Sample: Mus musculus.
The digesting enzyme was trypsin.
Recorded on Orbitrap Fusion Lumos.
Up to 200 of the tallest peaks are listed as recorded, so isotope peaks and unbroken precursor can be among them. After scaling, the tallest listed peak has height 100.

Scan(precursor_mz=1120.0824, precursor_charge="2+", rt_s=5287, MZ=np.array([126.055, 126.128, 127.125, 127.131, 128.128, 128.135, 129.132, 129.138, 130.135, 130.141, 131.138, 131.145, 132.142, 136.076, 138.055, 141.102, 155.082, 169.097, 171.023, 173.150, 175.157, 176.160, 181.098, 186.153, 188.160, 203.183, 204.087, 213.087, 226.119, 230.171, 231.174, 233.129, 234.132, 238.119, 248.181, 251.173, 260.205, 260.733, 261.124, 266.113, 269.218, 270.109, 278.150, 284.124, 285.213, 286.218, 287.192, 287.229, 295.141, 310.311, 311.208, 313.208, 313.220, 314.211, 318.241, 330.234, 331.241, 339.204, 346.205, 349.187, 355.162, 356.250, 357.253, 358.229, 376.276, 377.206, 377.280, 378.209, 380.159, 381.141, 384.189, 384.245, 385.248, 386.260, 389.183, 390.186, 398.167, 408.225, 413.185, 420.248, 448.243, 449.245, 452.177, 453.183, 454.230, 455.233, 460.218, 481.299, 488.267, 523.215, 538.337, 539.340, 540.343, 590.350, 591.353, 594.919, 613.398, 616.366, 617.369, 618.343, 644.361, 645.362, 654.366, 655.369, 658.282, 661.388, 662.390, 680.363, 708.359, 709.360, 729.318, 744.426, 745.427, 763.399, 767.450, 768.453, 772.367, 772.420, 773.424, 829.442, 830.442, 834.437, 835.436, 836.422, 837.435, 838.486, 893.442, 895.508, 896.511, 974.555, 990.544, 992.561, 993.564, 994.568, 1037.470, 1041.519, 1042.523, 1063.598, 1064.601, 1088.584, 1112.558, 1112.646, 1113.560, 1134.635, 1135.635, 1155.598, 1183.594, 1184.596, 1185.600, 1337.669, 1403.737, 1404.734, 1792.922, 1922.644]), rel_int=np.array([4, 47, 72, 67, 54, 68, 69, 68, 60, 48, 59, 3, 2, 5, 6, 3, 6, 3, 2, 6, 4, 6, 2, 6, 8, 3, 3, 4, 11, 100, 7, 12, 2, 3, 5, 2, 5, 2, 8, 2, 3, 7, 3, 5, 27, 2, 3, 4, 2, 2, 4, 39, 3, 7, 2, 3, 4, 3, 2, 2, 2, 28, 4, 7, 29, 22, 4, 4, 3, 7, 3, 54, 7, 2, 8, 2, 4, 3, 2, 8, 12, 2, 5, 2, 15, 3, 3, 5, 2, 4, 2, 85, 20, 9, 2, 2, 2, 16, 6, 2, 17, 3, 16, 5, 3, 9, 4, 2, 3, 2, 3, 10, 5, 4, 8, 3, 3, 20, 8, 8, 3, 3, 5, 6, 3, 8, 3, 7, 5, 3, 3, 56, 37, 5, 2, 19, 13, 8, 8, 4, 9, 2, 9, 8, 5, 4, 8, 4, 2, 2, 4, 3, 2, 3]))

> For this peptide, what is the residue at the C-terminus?
K, lysine.

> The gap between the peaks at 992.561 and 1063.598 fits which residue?
That is a gap of 71.037, so it matches alanine (A) (residue mass 71.037).

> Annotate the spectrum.
- 126.128: tag reporter
- 127.125: tag reporter
- 127.131: tag reporter
- 128.128: tag reporter
- 128.135: tag reporter
- 129.132: tag reporter
- 129.138: tag reporter
- 130.135: tag reporter
- 130.141: tag reporter
- 131.138: tag reporter
- 131.145: tag reporter
- 132.142: tag reporter iso1
- 136.076: immonium Y
- 226.119: APG internal
- 230.171: tag ion
- 231.174: tag ion iso1
- 270.109: GPD internal
- 284.124: PDA internal
- 339.204: PGAL internal
- 355.162: PDAA internal
- 376.276: y_1
- 377.206: b_1
- 377.280: y_1 iso1
- 378.209: b_1 iso1
- 384.245: b_2-CH4SO
- 385.248: b_2-CH4SO iso1
- 389.183: PYQ internal
- 390.186: PYQ internal iso1
- 398.167: QGPD internal
- 420.248: a_2
- 448.243: b_2
- 449.245: b_2 iso1
- 454.230: PGALD internal
- 455.233: PGALD internal iso1
- 460.218: APYQ internal
- 481.299: b_3-CH4SO
- 539.340: y_2
- 540.343: y_2 iso1
- 644.361: b_4-CH4SO
- 645.362: b_4-CH4SO iso1
- 654.366: y_3
- 655.369: y_3 iso1
- 658.282: PYQGPD internal
- 680.363: a_4
- 708.359: b_4
- 709.360: b_4 iso1
- 767.450: y_4
- 768.453: y_4 iso1
- 772.420: b_5-CH4SO
- 773.424: b_5-CH4SO iso1
- 829.442: b_6-CH4SO
- 830.442: b_6-CH4SO iso1
- 836.422: b_5
- 838.486: y_5
- 893.442: b_6
- 895.508: y_6
- 896.511: y_6 iso1
- 974.555: y_7-H2O
- 992.561: y_7
- 993.564: y_7 iso1
- 994.568: y_7 iso2
- 1041.519: b_8-CH4SO
- 1042.523: b_8-CH4SO iso1
- 1063.598: y_8
- 1064.601: y_8 iso1
- 1112.558: b_9-CH4SO
- 1113.560: b_9-CH4SO iso1
- 1134.635: y_9
- 1135.635: y_9 iso1
- 1183.594: b_10-CH4SO
- 1184.596: b_10-CH4SO iso1
- 1185.600: b_10-CH4SO iso2
- 1337.669: b_12-CH4SO
- 1403.737: y_12
- 1404.734: y_12 iso1

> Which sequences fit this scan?
[+229.1629]-M[+15.9949]APYQGPDAAPGALDYK[+229.1629] [99%]

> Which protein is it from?
Alpha-actinin-4 (Actn4, P57780), residues 884 to 900.

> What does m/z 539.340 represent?
It is y_2 at m/z 539.340: the last 2 residues (YK), charge 1+.